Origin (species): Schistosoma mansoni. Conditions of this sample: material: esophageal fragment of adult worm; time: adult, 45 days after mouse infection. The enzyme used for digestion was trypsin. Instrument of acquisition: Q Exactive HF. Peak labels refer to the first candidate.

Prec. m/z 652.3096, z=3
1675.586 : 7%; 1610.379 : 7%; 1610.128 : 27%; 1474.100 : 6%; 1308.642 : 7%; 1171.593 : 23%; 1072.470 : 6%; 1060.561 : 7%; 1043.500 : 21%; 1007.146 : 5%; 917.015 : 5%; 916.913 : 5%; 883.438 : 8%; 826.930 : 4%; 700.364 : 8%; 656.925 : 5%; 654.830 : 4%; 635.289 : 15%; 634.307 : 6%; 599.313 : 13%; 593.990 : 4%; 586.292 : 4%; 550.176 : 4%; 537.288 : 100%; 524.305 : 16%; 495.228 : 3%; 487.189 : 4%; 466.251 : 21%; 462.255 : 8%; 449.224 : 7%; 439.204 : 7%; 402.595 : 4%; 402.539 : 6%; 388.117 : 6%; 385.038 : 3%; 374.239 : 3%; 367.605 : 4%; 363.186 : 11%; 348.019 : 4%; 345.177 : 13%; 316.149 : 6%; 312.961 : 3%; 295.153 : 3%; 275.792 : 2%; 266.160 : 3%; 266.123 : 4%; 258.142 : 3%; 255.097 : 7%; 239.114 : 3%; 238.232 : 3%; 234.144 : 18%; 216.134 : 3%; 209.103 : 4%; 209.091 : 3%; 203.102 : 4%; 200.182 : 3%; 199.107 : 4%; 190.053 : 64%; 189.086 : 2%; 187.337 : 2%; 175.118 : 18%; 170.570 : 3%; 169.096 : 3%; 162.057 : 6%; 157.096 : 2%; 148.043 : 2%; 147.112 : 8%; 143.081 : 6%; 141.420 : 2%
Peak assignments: y1 at 147.112 | a1 at 162.057 | b1 at 190.053 | y2-H2O at 216.134 | y2 at 234.144 | b2-CH4SO at 255.097 | int SVA at 258.142 | int ESV at 316.149 | y3-H2O at 345.177 | y3 at 363.186 | b3-H2O at 388.117 | y4 at 462.255 | b4-H2O at 487.189 | y5 at 599.313 | y11 2+ at 654.830 | y6 at 700.364 | y16 2+ at 883.438 | y9 at 1043.500 | y10 at 1171.593 | y11 at 1308.642
Top hit: (+42.01)-M(+15.99)ESVAAHKDEVTHVESK
Probability correct: 99%
Other contenders: none in contention
Matched intensity: 39%; Neutral mass: 1953.907 Da; Order taken from the database: E2-A6, D9-V11